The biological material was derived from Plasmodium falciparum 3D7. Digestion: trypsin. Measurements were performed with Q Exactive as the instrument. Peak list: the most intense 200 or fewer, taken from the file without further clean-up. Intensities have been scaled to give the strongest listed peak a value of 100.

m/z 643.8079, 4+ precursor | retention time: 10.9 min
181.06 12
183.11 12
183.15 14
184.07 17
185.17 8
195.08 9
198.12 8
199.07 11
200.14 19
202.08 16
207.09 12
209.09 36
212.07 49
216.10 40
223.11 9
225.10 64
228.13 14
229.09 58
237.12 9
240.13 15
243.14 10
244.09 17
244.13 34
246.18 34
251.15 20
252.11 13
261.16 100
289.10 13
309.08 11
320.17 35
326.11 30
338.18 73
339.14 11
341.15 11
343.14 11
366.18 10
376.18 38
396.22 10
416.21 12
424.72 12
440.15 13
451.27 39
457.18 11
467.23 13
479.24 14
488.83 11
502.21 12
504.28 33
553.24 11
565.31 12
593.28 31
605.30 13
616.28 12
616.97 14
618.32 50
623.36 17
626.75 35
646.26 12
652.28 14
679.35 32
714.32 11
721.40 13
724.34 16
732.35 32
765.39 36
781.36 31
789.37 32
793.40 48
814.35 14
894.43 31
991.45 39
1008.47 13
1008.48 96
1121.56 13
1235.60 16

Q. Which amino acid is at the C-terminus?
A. Residue: lysine (K).

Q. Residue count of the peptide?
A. Length: 22 residues.

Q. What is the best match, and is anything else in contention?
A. LSHLNNNTTNNNNINEFNKDNK
Estimated confidence: firm

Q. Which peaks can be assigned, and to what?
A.
y(2)+	261.16
y(3)+	376.18
y(4)+	504.28
y(5)+	618.32
y(6)+	765.39
y(8)+	1008.47
y(9)+	1121.56
y(10)+	1235.60
y(12)++	732.35
y(13)++	789.37
b(3)+	338.18
b(4)+	451.27
b(5)+	565.31
b(6)+	679.35
b(7)+	793.40
b(8)+	894.43
y(2)-H2O+	243.14
y(2)-NH3+	244.13
y(8)-NH3+	991.45
b(2)-H2O+	183.11
b(3)-H2O+	320.17
internal LN-CO	200.14
internal SH-H2O	207.09
internal NT	216.10
internal SH	225.10
internal LN	228.13
internal NN	229.09
internal NE	244.09
internal HL	251.15
internal NNN	343.14
internal NNNN	457.18
internal HLNN	479.24

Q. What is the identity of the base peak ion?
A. The peak at m/z 261.16 comes from y(2)+, that is, the last 2 residues (NK), charge 1+.

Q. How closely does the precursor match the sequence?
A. Theoretical m/z = 643.8088, thus error = -1.4 ppm.